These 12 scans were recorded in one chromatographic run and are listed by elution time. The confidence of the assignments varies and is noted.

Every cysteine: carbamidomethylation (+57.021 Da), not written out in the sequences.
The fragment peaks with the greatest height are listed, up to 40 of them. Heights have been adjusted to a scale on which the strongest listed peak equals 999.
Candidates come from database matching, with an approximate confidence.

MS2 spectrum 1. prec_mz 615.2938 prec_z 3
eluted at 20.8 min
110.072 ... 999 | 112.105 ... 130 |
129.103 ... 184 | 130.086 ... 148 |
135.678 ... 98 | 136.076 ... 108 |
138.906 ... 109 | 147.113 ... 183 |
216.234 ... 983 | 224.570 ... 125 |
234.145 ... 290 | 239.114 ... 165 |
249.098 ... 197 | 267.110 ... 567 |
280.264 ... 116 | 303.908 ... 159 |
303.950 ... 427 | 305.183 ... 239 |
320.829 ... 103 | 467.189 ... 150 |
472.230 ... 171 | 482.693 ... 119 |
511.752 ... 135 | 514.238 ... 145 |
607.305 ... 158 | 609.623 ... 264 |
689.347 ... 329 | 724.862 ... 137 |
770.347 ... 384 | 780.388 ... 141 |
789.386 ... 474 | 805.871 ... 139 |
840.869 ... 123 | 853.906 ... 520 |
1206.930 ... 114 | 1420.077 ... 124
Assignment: HEEAPGHRPTTNPN(+0.98)ASK (80%) or HEEAPGHRPTTN(+0.98)PNASK (5%)
Positional isomers that this scan does not fully resolve.
Species: Mus musculus
Interpreted peaks (best match):
imm H	110.072
y1-H2O	129.103
y1-NH3	130.086
y1	147.113
y2	234.145
a2	239.114
b2-H2O	249.098
b2	267.110
y3	305.183
b4	467.189
precursor-NH3+++	609.623
y13++	689.347
y14++	724.862
b14++	770.347
y15-H2O++	780.388
y15++	789.386
b15++	805.871
b16-NH3++	840.869
y16++	853.906

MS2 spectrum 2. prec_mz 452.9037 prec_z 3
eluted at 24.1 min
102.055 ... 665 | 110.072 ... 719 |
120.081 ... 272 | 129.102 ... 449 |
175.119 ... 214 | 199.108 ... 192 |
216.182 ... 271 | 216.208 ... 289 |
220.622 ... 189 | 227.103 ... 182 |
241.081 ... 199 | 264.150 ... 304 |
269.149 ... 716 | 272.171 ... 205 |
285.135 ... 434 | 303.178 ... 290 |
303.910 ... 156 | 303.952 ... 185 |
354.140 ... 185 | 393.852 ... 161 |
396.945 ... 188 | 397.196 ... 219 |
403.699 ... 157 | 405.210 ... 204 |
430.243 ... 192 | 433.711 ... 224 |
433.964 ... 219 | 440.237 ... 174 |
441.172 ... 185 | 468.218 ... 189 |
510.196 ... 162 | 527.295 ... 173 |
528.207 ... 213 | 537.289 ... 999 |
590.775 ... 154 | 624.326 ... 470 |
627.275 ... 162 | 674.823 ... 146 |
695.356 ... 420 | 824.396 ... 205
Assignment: LEKEGSAGGPGTPR at M+1 (70%)
Interpreted peaks:
imm E	102.055
y1	175.119
y5++	264.150
y2	272.171
y4	430.243
y5	527.295

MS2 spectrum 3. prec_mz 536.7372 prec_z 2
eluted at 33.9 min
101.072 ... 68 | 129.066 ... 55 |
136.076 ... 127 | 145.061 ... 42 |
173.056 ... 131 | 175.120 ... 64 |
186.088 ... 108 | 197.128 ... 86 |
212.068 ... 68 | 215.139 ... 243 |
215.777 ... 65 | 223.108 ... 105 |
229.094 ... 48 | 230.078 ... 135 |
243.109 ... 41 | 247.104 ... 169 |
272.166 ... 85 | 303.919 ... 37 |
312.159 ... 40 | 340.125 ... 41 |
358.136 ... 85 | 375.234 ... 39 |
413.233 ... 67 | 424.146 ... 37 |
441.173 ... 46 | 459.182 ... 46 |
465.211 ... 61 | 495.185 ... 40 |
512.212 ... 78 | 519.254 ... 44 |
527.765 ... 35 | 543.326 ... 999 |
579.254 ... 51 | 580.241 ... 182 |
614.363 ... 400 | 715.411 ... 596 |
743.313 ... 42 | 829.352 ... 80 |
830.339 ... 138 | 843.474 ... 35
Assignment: EISYN(+0.98)GCTK (80%)
Interpreted peaks:
imm Y	136.076
a2	215.139
b3-H2O	312.159
y4	465.211
y5	580.241
y6	743.313
y7	830.339

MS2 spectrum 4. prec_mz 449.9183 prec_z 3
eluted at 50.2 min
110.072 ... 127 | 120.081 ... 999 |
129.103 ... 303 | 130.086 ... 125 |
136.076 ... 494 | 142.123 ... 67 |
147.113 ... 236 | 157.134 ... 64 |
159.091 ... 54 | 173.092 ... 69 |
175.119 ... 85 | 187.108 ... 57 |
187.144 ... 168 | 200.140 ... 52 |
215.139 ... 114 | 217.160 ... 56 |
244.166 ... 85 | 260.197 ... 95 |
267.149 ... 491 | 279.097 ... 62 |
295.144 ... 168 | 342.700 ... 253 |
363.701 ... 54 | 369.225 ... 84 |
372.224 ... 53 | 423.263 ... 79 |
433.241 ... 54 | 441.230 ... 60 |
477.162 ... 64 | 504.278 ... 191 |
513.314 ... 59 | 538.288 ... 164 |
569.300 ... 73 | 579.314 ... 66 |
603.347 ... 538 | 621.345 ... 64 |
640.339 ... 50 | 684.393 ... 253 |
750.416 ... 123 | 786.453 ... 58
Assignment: DVLRHPAWPQK at M+1 (55%)
Interpreted peaks:
imm H	110.072
y1-H2O	129.103
y1-NH3	130.086
y1	147.113
imm W	159.091
a2	187.108
y6++	363.701
y3	372.224
b5-H2O	603.347
b5	621.345

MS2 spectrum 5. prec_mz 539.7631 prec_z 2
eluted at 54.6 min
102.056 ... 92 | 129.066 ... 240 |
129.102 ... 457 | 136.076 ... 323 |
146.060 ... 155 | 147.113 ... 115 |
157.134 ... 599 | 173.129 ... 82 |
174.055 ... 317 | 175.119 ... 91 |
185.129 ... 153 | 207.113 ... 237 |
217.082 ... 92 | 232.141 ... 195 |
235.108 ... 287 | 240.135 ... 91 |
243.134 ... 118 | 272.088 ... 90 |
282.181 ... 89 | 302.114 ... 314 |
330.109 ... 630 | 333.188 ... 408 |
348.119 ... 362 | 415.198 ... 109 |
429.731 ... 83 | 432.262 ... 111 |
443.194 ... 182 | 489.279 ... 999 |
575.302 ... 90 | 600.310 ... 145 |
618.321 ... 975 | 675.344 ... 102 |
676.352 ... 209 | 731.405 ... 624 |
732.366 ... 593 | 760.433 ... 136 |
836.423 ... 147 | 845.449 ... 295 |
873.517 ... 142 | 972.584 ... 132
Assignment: EW(+31.99)IEGVTGR (90%)
Formula: C46H71N13O17
Precursor mass error: +2.4 ppm
Bonds covered: 7 of 8
Species: Mus musculus
Interpreted peaks:
a1	102.056
y1	175.119
y2	232.141
IE internal	243.134
b2-H2O	330.109
y3	333.188
b2	348.119
y4	432.262
b3-H2O	443.194
y5	489.279
y6-H2O	600.310
y6	618.321
y7	731.405

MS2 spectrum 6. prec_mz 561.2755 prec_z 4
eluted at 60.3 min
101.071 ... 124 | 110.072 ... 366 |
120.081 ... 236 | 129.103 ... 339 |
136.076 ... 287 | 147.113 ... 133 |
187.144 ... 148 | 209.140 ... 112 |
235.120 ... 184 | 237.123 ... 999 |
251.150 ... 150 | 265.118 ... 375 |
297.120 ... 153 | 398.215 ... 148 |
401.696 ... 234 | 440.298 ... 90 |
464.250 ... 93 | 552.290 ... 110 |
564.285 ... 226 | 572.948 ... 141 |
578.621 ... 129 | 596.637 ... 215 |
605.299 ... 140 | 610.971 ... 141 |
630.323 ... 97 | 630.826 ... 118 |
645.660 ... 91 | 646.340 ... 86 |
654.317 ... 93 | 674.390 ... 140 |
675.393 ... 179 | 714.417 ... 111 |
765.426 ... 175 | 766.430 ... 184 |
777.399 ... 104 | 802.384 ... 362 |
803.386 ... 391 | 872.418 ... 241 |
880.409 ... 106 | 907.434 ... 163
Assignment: no confident match

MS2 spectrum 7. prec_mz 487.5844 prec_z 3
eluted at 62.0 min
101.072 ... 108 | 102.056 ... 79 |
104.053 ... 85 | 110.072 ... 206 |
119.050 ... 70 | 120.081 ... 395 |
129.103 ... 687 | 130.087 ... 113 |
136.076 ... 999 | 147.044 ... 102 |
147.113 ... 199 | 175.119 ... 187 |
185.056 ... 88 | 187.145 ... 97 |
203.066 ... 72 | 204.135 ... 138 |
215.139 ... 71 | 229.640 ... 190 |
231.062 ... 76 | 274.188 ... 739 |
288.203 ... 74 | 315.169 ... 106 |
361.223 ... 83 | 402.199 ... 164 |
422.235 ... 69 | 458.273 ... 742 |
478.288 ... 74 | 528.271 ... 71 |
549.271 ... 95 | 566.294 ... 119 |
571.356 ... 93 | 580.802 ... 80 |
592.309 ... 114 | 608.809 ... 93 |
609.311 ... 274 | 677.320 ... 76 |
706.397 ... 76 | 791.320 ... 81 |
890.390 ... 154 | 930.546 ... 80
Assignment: KGTDFQLN(-17.03)QLEGK (25%) or KGTDFQLNQ(-17.03)LEGK (15%)
Positional isomers that this scan does not fully resolve.
Interpreted peaks (best match):
imm Q	101.072
imm E	102.056
imm F	120.081
y1-H2O	129.103
y1-NH3	130.087
y1	147.113
y2	204.135
y3-H2O	315.169
b4	402.199
b5	549.271
b6	677.320

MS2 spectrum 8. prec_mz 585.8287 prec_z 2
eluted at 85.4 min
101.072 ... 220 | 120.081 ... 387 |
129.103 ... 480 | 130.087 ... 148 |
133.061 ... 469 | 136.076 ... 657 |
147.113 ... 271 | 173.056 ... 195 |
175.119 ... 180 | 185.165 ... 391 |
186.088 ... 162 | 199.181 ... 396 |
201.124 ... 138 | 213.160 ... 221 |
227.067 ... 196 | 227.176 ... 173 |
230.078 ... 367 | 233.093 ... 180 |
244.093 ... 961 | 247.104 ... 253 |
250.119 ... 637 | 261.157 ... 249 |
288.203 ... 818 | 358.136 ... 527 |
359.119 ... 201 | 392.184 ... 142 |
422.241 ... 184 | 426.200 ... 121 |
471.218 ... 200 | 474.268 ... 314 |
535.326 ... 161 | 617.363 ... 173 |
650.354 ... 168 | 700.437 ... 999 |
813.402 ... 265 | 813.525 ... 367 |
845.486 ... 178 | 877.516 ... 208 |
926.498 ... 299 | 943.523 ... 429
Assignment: N(+0.98)GGQILIADLR (99%)
Formula: C50H87N15O17
Precursor mass error: +2.1 ppm
Bonds covered: 7 of 10
Species: Mus musculus
Interpreted peaks:
imm Q	101.072
b2	173.056
y1	175.119
b3	230.078
y2	288.203
b4	358.136
b5	471.218
y4	474.268
y6	700.437
y7	813.525

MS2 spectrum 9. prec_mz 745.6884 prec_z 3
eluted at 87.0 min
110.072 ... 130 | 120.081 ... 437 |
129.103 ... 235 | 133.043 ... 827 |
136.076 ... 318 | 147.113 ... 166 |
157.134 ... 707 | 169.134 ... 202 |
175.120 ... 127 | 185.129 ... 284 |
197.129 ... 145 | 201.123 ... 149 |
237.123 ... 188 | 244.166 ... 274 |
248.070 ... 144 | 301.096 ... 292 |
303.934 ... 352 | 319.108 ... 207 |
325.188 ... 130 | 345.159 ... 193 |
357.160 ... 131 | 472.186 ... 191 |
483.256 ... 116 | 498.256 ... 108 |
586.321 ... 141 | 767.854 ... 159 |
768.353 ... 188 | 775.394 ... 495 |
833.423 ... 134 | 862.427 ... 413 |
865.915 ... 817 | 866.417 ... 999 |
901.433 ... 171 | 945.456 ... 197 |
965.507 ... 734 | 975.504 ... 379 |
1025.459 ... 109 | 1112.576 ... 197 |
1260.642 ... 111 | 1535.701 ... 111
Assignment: ALCSAPVCDFFPAHEISSPK at M+2 (90%)
Formula: C99H149N25O30S2
Bonds covered: 9 of 19
Species: Mus musculus
Interpreted peaks:
imm H	110.072
imm F	120.081
y1-H2O	129.103
imm C(cam)	133.043
y1	147.113
a2	157.134
b2	185.129
y2	244.166
CSA-H2O internal	301.096
CSA internal	319.108
b3	345.159
PVC internal	357.160
PVCD internal	472.186
y9++	483.256
y13++	767.854
y13++ iso1	768.353
y15++	865.915
y15++ iso1	866.417
y16++	901.433
y9	965.507
y10	1112.576

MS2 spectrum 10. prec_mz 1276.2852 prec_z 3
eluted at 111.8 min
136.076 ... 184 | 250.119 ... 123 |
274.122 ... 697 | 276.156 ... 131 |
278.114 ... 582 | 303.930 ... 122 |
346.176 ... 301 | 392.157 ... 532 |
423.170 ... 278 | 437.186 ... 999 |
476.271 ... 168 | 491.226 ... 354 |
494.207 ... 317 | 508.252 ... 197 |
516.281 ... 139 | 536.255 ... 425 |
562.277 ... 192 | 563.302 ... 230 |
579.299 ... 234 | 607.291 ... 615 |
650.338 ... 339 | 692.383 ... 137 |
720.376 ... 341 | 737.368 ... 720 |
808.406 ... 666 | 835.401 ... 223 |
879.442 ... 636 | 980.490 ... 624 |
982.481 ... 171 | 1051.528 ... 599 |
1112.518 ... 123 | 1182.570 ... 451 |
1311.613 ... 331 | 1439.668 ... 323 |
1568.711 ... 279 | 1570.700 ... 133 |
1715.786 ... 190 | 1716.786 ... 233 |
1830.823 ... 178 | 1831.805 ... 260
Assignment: NYNVPYEPDSVVMAEAPVGVETDLIDVGFTDDVKK at M+1 (60%)
Interpreted peaks:
imm Y	136.076
a2	250.119
b2	278.114
b3	392.157
b4	491.226
y10++	562.277

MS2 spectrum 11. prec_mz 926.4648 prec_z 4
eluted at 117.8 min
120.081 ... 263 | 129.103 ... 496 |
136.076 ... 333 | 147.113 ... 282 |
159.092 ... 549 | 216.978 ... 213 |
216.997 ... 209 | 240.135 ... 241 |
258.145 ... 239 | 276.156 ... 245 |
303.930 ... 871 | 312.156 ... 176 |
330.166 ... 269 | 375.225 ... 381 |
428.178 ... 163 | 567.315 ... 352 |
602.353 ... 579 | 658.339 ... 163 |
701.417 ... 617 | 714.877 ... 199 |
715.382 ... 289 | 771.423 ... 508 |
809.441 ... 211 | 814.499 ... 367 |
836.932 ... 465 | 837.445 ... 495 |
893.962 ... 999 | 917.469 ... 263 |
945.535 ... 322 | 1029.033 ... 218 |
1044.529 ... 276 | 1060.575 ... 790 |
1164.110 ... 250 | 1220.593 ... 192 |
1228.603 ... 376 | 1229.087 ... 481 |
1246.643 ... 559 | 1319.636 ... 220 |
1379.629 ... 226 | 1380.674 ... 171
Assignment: KEPEDGRLVQYLLMNPTNDGGQWDMLVNIVEK at M+1 (70%) or KEPEDGRLVQYLLMNPTN(+0.98)DGGQWDMLVNIVEK (15%)
The extra dalton could be deamidation or an isotope peak.
Species: Mus musculus
Interpreted peaks (best match):
y1-H2O	129.103
imm Y	136.076
y1	147.113
imm W	159.092
b2-H2O	240.135
b2	258.145
y2	276.156
y3	375.225
PTND internal	428.178
y5	602.353
b11++	658.339
y6	701.417
b12++	714.877
b12++ iso1	715.382
b13++	771.423
y7	814.499
b14++	836.932
b15++	893.962
y8	945.535
y9	1060.575
b22++	1228.603
y10	1246.643
y24-NH3++	1380.674

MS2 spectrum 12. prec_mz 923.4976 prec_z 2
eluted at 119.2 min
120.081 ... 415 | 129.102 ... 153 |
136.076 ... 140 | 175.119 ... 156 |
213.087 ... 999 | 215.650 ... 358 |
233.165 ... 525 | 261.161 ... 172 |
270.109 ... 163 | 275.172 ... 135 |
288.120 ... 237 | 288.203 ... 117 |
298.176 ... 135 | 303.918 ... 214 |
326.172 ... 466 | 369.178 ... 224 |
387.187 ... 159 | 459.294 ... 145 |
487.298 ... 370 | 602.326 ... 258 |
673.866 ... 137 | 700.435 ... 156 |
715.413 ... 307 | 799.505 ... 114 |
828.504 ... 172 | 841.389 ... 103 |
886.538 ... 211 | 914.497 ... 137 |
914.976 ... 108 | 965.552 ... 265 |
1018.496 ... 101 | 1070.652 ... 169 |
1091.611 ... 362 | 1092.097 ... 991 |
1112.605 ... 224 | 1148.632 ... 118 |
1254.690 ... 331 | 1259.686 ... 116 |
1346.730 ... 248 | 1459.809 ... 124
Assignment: DATVLSFFHILN(+0.98)GAALR (99%)
Formula: C85H132N22O24
Precursor mass error: +1.2 ppm
Bonds covered: 12 of 16
Species: Mus musculus
Interpreted peaks:
imm F	120.081
y1	175.119
b3-H2O	270.109
b3	288.120
y2	288.203
b4-H2O	369.178
b4	387.187
y5	487.298
y6	602.326
y12++	673.866
y7	715.413
y8	828.504
precursor-H2O++	914.497
precursor-NH3++	914.976
y9	965.552
b9	1018.496
y10	1112.605
y11	1259.686
y12	1346.730
y13	1459.809

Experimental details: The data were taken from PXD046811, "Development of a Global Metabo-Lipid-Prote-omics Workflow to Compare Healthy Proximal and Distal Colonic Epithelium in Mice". Organism of origin: Mus musculus. Recorded for this sample: genotype: wild type; health: healthy. Protein cleavage by trypsin. These are HCD spectra acquired on Q Exactive HF-X.